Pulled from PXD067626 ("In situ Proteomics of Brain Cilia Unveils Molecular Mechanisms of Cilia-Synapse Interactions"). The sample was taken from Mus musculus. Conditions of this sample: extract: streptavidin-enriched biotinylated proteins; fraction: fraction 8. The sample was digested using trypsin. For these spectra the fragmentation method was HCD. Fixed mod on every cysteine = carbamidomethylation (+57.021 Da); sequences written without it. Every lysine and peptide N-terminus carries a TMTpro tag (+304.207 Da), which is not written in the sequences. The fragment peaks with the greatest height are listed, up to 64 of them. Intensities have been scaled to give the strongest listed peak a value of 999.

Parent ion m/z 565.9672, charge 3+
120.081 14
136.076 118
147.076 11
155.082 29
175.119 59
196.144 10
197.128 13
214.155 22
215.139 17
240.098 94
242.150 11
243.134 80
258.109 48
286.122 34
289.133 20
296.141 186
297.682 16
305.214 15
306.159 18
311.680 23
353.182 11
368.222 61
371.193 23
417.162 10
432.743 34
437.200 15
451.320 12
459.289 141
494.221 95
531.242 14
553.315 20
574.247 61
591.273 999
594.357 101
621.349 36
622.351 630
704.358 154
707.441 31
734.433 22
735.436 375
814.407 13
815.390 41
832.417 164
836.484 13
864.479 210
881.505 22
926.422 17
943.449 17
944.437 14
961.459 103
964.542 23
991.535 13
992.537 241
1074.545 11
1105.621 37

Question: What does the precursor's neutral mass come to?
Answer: In daltons, 1694.880, from (m/z − 1.00728) × 3.

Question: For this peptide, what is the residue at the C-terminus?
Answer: Arginine (R).

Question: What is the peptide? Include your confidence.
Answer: PGYLEQLPGMMR
ID confidence: 99%

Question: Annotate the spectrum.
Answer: 136.076 = imm. Y | 155.082 = internal PG | 175.119 = y1 | 214.155 = internal QL-CO | 215.139 = internal LE-CO | 240.098 = internal EQ-H2O | 242.150 = internal QL | 243.134 = internal LE | 258.109 = internal EQ | 286.122 = internal PGM | 289.133 = y2-NH3 | 296.141 = y5++ | 305.214 = tag ion | 306.159 = y2 | 353.182 = internal LEQ-H2O | 371.193 = internal LEQ | 417.162 = internal PGMM | 437.200 = y3 | 459.289 = b2 | 494.221 = y4 | 574.247 = y5-NH3 | 591.273 = y5 | 594.357 = a3 | 622.351 = b3 | 704.358 = y6 | 707.441 = a4 | 735.436 = b4 | 815.390 = y7-NH3 | 832.417 = y7 | 836.484 = a5 | 864.479 = b5 | 943.449 = y8-H2O | 944.437 = y8-NH3 | 961.459 = y8 | 964.542 = a6 | 992.537 = b6 | 1074.545 = y9 | 1105.621 = b7

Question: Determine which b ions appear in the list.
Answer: b2, b3, b4, b5, b6 and b7.